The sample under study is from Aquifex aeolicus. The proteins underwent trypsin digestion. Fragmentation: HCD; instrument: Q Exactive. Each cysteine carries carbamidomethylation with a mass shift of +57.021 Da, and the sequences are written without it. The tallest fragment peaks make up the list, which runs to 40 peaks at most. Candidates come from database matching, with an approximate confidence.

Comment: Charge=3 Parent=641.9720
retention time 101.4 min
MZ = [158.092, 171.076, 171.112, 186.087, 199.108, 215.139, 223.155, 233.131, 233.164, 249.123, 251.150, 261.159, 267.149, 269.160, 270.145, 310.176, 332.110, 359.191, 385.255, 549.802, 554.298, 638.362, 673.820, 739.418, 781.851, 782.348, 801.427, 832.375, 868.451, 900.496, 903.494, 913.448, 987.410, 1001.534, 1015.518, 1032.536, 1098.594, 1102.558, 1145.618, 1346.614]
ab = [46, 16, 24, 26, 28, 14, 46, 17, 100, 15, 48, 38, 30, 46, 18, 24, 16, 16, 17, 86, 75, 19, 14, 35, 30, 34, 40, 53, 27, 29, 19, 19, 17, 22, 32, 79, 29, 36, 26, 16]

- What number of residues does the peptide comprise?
  Peptide length = 16 residues.

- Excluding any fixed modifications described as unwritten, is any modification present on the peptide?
  Negative.

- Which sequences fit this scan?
  1. IFTSEDESFEGKPFYK, 99%

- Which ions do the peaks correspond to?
  a2 (233.164), b2 (261.159), y2 (310.176), internal-SED (332.110), y4 (554.298), y11++ (673.820), y6 (739.418), y13++ (781.851), y13++ M+1 (782.348), y14++ (832.375), y7 (868.451), y8 (1015.518), y9 (1102.558), y11 (1346.614)

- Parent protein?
  UPF0166 protein aq_450 (aq_450, O66758), residues 11 to 26.

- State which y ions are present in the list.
  y2, y4, y6, y7, y8, y9, y11, y13 and y14.